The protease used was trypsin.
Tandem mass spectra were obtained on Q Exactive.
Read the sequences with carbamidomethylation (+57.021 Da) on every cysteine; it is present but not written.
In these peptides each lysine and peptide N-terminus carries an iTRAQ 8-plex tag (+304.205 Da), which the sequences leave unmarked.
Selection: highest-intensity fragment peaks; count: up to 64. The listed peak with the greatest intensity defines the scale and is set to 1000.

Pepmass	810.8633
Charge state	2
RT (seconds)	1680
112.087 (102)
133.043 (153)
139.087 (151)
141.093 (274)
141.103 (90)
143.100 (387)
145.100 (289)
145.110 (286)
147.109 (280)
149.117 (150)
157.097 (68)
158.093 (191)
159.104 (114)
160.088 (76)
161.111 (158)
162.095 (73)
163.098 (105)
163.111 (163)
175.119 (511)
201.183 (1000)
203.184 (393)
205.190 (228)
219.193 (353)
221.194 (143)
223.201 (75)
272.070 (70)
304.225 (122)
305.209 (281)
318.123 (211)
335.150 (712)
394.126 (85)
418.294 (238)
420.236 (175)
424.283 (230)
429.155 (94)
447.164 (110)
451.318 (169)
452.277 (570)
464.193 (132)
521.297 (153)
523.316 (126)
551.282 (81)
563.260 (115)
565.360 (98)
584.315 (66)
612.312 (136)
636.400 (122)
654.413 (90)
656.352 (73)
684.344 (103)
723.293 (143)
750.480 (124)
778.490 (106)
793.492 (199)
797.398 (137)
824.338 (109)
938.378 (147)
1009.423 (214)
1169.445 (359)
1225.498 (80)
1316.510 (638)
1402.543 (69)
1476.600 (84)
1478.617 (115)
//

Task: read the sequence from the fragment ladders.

Neutral precursor mass: 1619.712 Da, from m/z 810.8633 at charge 2+.

The y ions, taken from the C-terminus, build up from water plus a proton (19.018):
y1 175.119: +156.101 = R
y2 335.150: +160.031 = C(+57.02)
y3 464.193: +129.043 = E
y4 563.260: +99.067 = V
y5 723.293: +160.033 = C(+57.02)
y6 824.338: +101.045 = T
y7 938.378: +114.040 = N
y8 1009.423: +71.045 = A
y9 1169.445: +160.022 = C(+57.02)
From: last y ion; to: whole peptide (MH+); difference: 451.27 = F with the terminal +304.21

The b ions, taken from the N-terminus, build up from a proton (1.007):
b1 452.277: +451.270 = F with the terminal +304.21
b2 612.312: +160.035 = C(+57.02)
b4 797.398: +185.086 = a gap that fits A + N, or G + Q (order open)

Answer: the peptide is FCANTCVECR, with calculated mass 1619.716 Da.

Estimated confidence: confident, 99%
Annotation: y2 (335.150), b1 (452.277), y1 (175.119), y9 (1169.445), a1 (424.283), y8 (1009.423), y2-NH3 (318.123), y1-NH3 (158.093), imm. C(cam) (133.043), y7 (938.378), y5 (723.293), b4 (797.398), b2 (612.312), y3 (464.193), y4 (563.260), y3-NH3 (447.164), y6 (824.338), imm. R-NH3 (112.087), a2 (584.315)